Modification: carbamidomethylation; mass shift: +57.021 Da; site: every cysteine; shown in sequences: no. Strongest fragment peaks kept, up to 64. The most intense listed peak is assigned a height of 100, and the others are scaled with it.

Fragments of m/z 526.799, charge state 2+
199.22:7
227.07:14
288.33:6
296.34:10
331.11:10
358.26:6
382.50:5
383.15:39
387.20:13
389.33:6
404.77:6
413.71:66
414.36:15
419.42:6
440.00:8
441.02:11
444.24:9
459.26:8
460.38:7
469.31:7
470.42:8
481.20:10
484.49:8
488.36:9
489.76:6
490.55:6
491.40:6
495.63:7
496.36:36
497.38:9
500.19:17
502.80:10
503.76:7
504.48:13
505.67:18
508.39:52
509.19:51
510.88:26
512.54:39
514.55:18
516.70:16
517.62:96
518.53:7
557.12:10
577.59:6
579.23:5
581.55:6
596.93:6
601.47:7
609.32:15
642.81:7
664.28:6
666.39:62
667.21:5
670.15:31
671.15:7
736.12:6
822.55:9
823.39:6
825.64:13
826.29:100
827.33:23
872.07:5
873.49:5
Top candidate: LLCGLLSDR(+6.02), 0.99
Modified residues: a heavy SILAC label on R9 | Molecular formula: C38[13C]6H79N13O14S | Backbone bonds with an ion: 6 of 8 | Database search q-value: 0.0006 | Source protein: Macrophage migration inhibitory factor (Mif, P34884) | Position in protein: 79-87
Peak identities: 383.15: y3, 496.36: y4, 609.32: y5, 666.39: y6, 826.29: y7, 413.71: y7^2, 470.42: y8^2, 227.07: b2, 387.20: b3, 444.24: b4, 557.12: b5, 670.15: b6, 199.22: a2, 296.34: y2 or y5-18^2, 517.62: precursor-18^2, 497.38: y4+i, 667.21: y6+i, 671.15: b6+i, 827.33: y7+i

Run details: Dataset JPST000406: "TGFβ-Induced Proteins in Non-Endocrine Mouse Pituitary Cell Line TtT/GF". Sample origin: Mus musculus. Conditions of this sample: strain: TtT/GF; material: cultured cells; silac mix: vehicle (light) and SB431542 TGFβ receptor I inhibitor (heavy); fraction: fraction 10. Digestion of the proteins employed trypsin. Instrument: LTQ Orbitrap. Expect fragment mass errors of up to 0.5 m/z.